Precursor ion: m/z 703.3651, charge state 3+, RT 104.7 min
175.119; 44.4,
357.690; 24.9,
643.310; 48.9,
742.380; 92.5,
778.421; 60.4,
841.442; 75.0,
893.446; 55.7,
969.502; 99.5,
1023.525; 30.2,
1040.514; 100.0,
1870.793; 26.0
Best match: LERDEVVQVFDTNQFIR
P(correct): 0.99
Elemental formula: C93H146N26O30 | Calculated mass: 2107.0698 Da | Precursor error: +1.7 ppm | Explained intensity: 88% | Cleavages seen: 8 of 16 | Protein: Interferon regulatory factor 8 (Irf8, P23611) | Location: 311-327 | Residues the ladder does not order: L1-E5, T12-I16
Peak labels: 1040.51 is y8+, 969.50 is b8+, 742.38 is b6+, 841.44 is b7+, 778.42 is y6+, 893.45 is y7+, 643.31 is b5+, 175.12 is y1+

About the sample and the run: The analysed material came from Mus musculus. Proteins were cut into peptides with trypsin. The measurements used Orbitrap Exploris 480 as the mass spectrometer and HCD for fragmentation.